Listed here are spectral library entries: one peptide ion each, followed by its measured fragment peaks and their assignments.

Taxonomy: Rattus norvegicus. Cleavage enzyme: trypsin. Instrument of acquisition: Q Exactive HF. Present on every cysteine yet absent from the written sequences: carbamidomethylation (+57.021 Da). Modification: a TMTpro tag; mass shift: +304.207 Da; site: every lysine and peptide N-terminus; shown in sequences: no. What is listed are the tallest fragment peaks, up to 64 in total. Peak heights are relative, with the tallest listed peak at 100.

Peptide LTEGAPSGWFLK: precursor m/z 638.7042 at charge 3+
[
{110.071, 12}
{115.087, 6}
{120.081, 39} = Imm-F
{136.076, 18}
{157.097, 5} = internal-PS-CO
{159.092, 56} = Imm-W
{167.082, 6} = internal-PS-H2O
{175.119, 10}
{185.092, 7} = internal-PS
{224.103, 13} = internal-PSG-H2O
{226.119, 6} = internal-GAP
{230.170, 11}
{233.165, 4}
{233.180, 5}
{242.114, 8} = internal-PSG
{244.108, 5} = internal-GW
{288.203, 13}
{305.215, 13} = whole tag
{323.225, 16}
{334.241, 4}
{362.236, 4}
{388.288, 6}
{400.198, 12}
{404.283, 6}
{418.299, 17} = b1+
{428.194, 6} = internal-PSGW
{451.320, 80} = y1+
{503.351, 6}
{519.346, 8} = b2+
{522.357, 15}
{564.404, 54} = y2+
{565.367, 6}
{598.389, 5}
{636.405, 8}
{648.389, 11} = b3+
{650.420, 12}
{663.363, 18}
{695.442, 15}
{701.464, 6}
{705.410, 47} = b4+
{711.473, 34} = y3+
{748.456, 21} = a5+
{758.438, 5} = b5-H2O+
{775.445, 4}
{776.448, 100} = b5+
{814.548, 5}
{873.519, 6}
{960.532, 8} = b7+
{999.545, 6} = b8-H2O+
{1017.555, 29} = b8+
{1020.661, 8}
{1103.652, 5}
{1116.660, 42}
{1120.675, 67}
{1146.663, 6}
{1175.776, 12}
{1203.635, 6} = b9+
{1276.796, 38}
{1788.974, 4}
{1883.083, 4}
{1955.069, 11}
{2111.194, 41}
{2243.236, 4}
{2456.328, 10}
]
Estimated confidence: high

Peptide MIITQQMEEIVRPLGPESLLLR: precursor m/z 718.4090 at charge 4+
[
{119.081, 4}
{120.081, 13}
{136.076, 7}
{175.119, 15} = y1+
{197.128, 4}
{212.103, 5} = internal-TQ-H2O
{230.113, 10} = internal-TQ
{230.170, 4}
{240.098, 4}
{257.125, 4} = internal-QQ
{259.095, 5}
{305.214, 6} = whole tag
{323.225, 5}
{341.145, 4}
{348.256, 5}
{358.172, 4} = internal-TQQ
{393.224, 4}
{436.255, 29} = b1+
{451.320, 20}
{521.347, 6} = a2+
{533.326, 4}
{548.373, 6}
{549.339, 65} = b2+
{580.362, 7}
{601.403, 7} = y5+
{646.410, 5}
{662.423, 61} = b3+
{709.414, 7}
{745.460, 20} = b4-H2O+
{763.470, 28} = b4+
{775.453, 4}
{785.484, 5}
{827.497, 5} = y7+
{856.521, 6}
{874.528, 5}
{884.520, 7} = y8+
{891.529, 9} = b5+
{911.531, 9}
{1019.589, 9} = b6+
{1052.623, 4}
{1094.658, 34} = y10+
{1165.699, 8}
{1233.732, 7} = y11-NH3+
{1250.759, 8} = y11+
{1349.827, 30} = y12+
{1462.910, 33} = y13+
{1573.942, 7} = y14-H2O+
{1581.806, 20}
{1591.953, 56} = y14+
{1694.891, 15}
{1702.982, 14} = y15-H2O+
{1720.995, 90} = y15+
{1807.975, 6}
{1852.035, 100} = y16+
{1937.020, 10}
{1962.073, 44} = y17-H2O+
{1980.094, 51} = y17+
{2073.109, 15}
{2090.144, 4} = y18-H2O+
{2091.128, 17} = y18-NH3+
{2108.153, 17} = y18+
{2152.151, 59}
{2191.175, 4} = y19-H2O+
{2209.201, 14} = y19+
]
Estimated confidence: high

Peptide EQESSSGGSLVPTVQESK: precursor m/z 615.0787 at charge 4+
[
{110.071, 50}
{120.081, 19}
{136.076, 19}
{157.061, 11}
{171.113, 16}
{173.128, 12}
{175.119, 11}
{181.097, 32}
{199.108, 22}
{201.123, 9}
{202.082, 8} = internal-SGG
{230.170, 30}
{232.177, 9}
{233.180, 13}
{241.082, 15}
{258.108, 8}
{271.104, 9}
{280.165, 14} = internal-VPT-H2O
{298.176, 8} = internal-VPT
{305.214, 50} = whole tag
{323.225, 25}
{388.288, 23}
{389.224, 12} = y4-H2O++
{392.247, 13}
{406.262, 13} = a1+
{419.258, 13}
{426.235, 9} = internal-PTVQ
{434.256, 54} = b1+
{440.282, 10}
{450.317, 11}
{451.283, 13}
{451.320, 80} = y1+
{538.353, 72} = y2+
{548.373, 75}
{562.315, 64} = b2+
{564.403, 9}
{566.326, 13}
{567.329, 22}
{649.384, 9} = y3-H2O+
{652.418, 10}
{663.364, 12} = a3+
{667.396, 45} = y3+
{679.410, 9}
{680.413, 30}
{691.358, 74} = b3+
{736.456, 14}
{760.376, 20} = b4-H2O+
{778.380, 25}
{778.434, 9} = y4-NH3+
{795.454, 30} = y4+
{847.411, 25} = b5-H2O+
{865.422, 17} = b5+
{894.522, 9} = y5+
{999.606, 10}
{1051.614, 19}
{1069.633, 85}
{1073.520, 9}
{1073.646, 74}
{1092.623, 22} = y7+
{1099.498, 14}
{1117.506, 13}
{1135.518, 21} = b9-H2O+
{1153.529, 13} = b9+
{1228.767, 100}
]
Estimated confidence: high

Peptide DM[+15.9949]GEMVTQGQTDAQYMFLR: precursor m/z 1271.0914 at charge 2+
[
{138.055, 2}
{175.119, 7} = y1+
{230.170, 4}
{233.180, 2}
{276.217, 2}
{289.096, 4}
{305.214, 3} = whole tag
{392.247, 6} = a1+
{402.180, 4}
{420.241, 15} = b1+
{435.271, 2} = y3+
{451.320, 2}
{503.278, 2} = b2-CH4SO+
{566.312, 3} = y4+
{567.276, 2} = b2+
{661.347, 2}
{689.342, 8} = b4-CH4SO+
{729.374, 4} = y5+
{753.341, 5} = b4+
{820.383, 10} = b5-CH4SO+
{857.437, 3} = y6+
{884.380, 6} = b5+
{891.454, 2}
{919.451, 10} = b6-CH4SO+
{928.470, 39} = y7+
{955.453, 2} = a6+
{983.449, 7} = b6+
{1002.488, 2}
{1020.499, 4} = b7-CH4SO+
{1043.499, 5} = y8+
{1084.498, 2} = b7+
{1085.479, 8}
{1144.545, 5} = y9+
{1148.557, 4} = b8-CH4SO+
{1176.682, 3}
{1185.552, 3}
{1212.556, 2} = b8+
{1329.625, 14} = y11+
{1333.638, 2} = b10-CH4SO+
{1440.661, 3} = y12-NH3+
{1457.684, 9} = y12+
{1514.700, 2}
{1540.710, 2} = y13-H2O+
{1549.711, 4} = b12-CH4SO+
{1558.731, 19} = y13+
{1657.801, 7} = y14+
{1788.840, 7} = y15+
{1826.060, 2}
{1974.904, 4} = y17+
{2039.937, 3}
{2057.942, 8} = y18-CH4SO+
{2304.035, 2}
{2317.042, 11}
{2321.055, 10}
{2381.031, 2}
{2389.137, 2}
{2392.127, 3}
{2433.151, 3}
{2459.156, 13}
{2477.175, 100}
{2523.154, 4}
{2526.150, 3}
{2541.171, 29} = p+
{2541.384, 2}
]
Estimated confidence: high

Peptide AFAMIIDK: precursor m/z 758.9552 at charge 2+
[
{110.071, 4}
{175.119, 2}
{230.170, 13}
{232.177, 3}
{233.180, 6}
{305.214, 12} = whole tag
{348.256, 8} = a1+
{350.153, 2} = internal-FAM
{352.198, 4}
{369.224, 6}
{376.251, 27} = b1+
{388.287, 4}
{451.319, 30} = y1+
{461.303, 4}
{462.801, 2}
{482.308, 13}
{495.325, 4} = a2+
{523.319, 19} = b2+
{566.345, 17} = y2+
{570.368, 2}
{594.357, 28} = b3+
{598.363, 13}
{615.389, 7}
{679.430, 22} = y3+
{697.402, 5} = a4+
{698.380, 2}
{698.426, 5}
{725.397, 45} = b4+
{726.421, 33}
{749.952, 2} = p-H2O++
{769.419, 3}
{792.514, 15} = y4+
{810.486, 5} = a5+
{811.510, 3}
{838.481, 41} = b5+
{839.505, 21}
{897.478, 5}
{906.458, 2}
{909.470, 2}
{923.555, 12} = y5+
{951.566, 18} = b6+
{952.589, 6}
{994.592, 11} = y6+
{1010.562, 8}
{1051.657, 3}
{1066.592, 24} = b7+
{1084.604, 3}
{1109.632, 3}
{1132.622, 2}
{1141.661, 12} = y7+
{1165.699, 5}
{1212.698, 5}
{1223.673, 8}
{1264.766, 3}
{1284.730, 3}
{1287.742, 6}
{1322.742, 7}
{1338.753, 4}
{1343.769, 4}
{1355.766, 37}
{1358.778, 50}
{1361.785, 43}
{1435.830, 3}
{1516.904, 100} = p+
]
Estimated confidence: high

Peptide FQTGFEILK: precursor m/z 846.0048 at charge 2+
[
{110.071, 3}
{120.081, 5} = Imm-F
{136.076, 4}
{175.119, 3}
{230.170, 14}
{232.177, 3}
{233.180, 6}
{305.214, 18} = whole tag
{323.225, 4}
{388.288, 3}
{390.303, 17}
{418.298, 46}
{424.288, 6} = a1+
{451.320, 24} = y1+
{452.283, 16} = b1+
{503.388, 4}
{531.383, 27}
{533.325, 3}
{552.345, 2} = a2+
{564.404, 15} = y2+
{580.341, 13} = b2+
{617.431, 4}
{628.342, 3}
{645.426, 45}
{670.457, 3}
{677.488, 10} = y3+
{681.389, 8} = b3+
{688.469, 3}
{696.389, 5}
{702.447, 3}
{704.463, 30}
{714.447, 39}
{732.458, 100}
{738.411, 7} = b4+
{767.426, 6}
{799.533, 9}
{806.531, 7} = y4+
{817.547, 32}
{827.531, 17}
{857.484, 5} = a5+
{885.479, 10} = b5+
{953.600, 4} = y5+
{964.505, 5}
{982.517, 4}
{986.526, 4} = a6+
{1010.621, 9} = y6+
{1014.522, 29} = b6+
{1065.572, 3}
{1099.612, 3} = a7+
{1111.669, 9} = y7+
{1127.606, 19} = b7+
{1222.700, 3}
{1239.728, 5} = y8+
{1240.690, 12} = b8+
{1386.796, 5}
{1458.833, 2}
{1461.840, 4}
{1512.850, 4}
{1516.864, 7}
{1529.865, 30}
{1534.881, 51}
{1671.990, 3}
{1673.979, 2}
{1691.002, 74} = p+
]
Estimated confidence: high